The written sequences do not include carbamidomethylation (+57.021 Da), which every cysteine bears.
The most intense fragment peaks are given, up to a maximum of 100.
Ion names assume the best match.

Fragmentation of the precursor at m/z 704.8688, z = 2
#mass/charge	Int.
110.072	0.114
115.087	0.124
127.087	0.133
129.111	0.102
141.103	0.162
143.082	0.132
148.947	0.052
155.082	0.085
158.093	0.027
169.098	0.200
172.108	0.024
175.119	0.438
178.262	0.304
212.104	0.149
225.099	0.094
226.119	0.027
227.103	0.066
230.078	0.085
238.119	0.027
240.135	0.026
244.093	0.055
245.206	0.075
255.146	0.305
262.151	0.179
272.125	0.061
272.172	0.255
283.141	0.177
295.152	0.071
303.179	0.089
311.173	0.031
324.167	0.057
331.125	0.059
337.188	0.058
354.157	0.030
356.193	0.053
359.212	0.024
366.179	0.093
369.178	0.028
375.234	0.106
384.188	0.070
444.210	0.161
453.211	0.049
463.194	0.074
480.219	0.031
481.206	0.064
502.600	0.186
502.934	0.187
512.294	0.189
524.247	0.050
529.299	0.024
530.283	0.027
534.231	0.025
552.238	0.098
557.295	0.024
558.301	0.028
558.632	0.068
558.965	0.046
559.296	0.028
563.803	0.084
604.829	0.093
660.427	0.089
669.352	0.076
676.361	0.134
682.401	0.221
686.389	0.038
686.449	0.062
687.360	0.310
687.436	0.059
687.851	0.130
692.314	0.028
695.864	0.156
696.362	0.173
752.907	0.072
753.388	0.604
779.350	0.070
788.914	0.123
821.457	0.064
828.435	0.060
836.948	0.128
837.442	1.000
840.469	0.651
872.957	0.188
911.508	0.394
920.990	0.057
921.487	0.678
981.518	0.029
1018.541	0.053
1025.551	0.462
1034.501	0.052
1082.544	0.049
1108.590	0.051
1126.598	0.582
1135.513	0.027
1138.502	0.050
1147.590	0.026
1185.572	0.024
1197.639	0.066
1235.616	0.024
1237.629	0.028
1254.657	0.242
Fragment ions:
175.12 y1 +R
262.15 y2 +S
375.23 y3 +I
512.29 y4 +H
682.40 y6 +GL
840.47 y8 +SA
911.51 y9 +A
1025.55 y10 +N
1126.60 y11 +T
563.80 y11(2+)
1197.64 y12 +A
1254.66 y13 +G
676.36 y14(2+) +P
155.08 b2 +GP
212.10 b3 +G
283.14 b4 +A
384.19 b5 +T
1034.50 b12
1147.59 b13 +I
158.09 y1-NH3
1108.59 y11-H2O
1237.63 y13-NH3
366.18 b5-H2O
480.22 b6-H2O
481.21 b6-NH3
552.24 b7-NH3
127.09 a2
255.15 a4
356.19 a5
695.86 p-H2O(2+)
696.36 p-NH3(2+)
226.12 internal-PGA
110.07 immonium H
Proposed peptide: GPGATNASAGLHISR [high]
Modified residues: none; Formula: C58H97N21O20; Calculated mass: 1407.7219 Da; Precursor mass error: +0.8 ppm; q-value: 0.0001; Protein: Acetolactate synthase II, large subunit protein (ilvG, Q2K690); Protein's organism: Rhizobium etli; Observed mass: 1407.723 Da

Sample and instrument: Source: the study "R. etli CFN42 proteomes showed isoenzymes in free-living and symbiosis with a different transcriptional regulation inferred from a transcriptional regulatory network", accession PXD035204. Sample origin: Rhizobium etli CFN 42. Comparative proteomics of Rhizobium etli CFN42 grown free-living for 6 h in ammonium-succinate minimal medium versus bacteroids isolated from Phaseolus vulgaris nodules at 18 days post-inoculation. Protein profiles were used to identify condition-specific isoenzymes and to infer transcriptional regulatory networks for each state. Recorded for this sample: strain: CFN42; material: free-living cells; setting: free-living culture; time: 6 h growth; medium: minimal medium with ammonium chloride and succinate. Digestion protease: trypsin. Measured on LTQ (HCD).